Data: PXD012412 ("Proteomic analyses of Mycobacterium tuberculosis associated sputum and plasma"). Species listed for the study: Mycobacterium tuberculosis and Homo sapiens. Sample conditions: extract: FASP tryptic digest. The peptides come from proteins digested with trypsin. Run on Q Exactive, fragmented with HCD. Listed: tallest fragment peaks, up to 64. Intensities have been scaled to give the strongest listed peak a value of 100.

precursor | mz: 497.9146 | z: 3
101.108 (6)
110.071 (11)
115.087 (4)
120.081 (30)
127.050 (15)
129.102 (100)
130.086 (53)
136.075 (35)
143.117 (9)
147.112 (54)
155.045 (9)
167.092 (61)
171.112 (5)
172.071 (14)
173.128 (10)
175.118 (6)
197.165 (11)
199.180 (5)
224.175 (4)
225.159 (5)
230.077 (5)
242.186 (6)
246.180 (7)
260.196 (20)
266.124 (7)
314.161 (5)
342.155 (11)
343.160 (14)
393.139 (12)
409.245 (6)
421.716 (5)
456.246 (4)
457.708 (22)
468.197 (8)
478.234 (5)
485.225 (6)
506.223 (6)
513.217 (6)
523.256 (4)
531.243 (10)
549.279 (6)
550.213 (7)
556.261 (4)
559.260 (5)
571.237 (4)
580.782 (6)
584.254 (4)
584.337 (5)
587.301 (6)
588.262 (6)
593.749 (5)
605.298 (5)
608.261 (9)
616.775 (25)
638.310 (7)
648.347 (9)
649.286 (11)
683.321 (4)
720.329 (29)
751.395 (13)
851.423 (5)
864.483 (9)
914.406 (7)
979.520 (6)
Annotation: 147.112: y1; 260.196: y2; 979.520: y8; 587.301: y9²⁺; 172.071: b2; 513.217: b4; 584.254: b5; 683.321: b6; 559.260: b9²⁺; 616.775: b10²⁺; 129.102: y1-H2O; 130.086: y1-NH3; 242.186: y2-H2O; 155.045: b2-NH3; 608.261: b10-NH3²⁺; 485.225: a4; 556.261: a5; 101.108: K immonium; 110.071: H immonium; 120.081: F immonium; 136.075: Y immonium
Putative IDs:
1. GNFH[Carbamidomethyl]AVYRDDLK, very likely
Elemental formula: C66H98N20O20 | Precursor error: -3.1 ppm | Explained intensity: 51% | Bonds covered: 8 of 11 | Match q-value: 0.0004 | Precursor neutral mass: 1490.722 Da | Residues whose order the peaks leave open: G1-N2, Y7-D9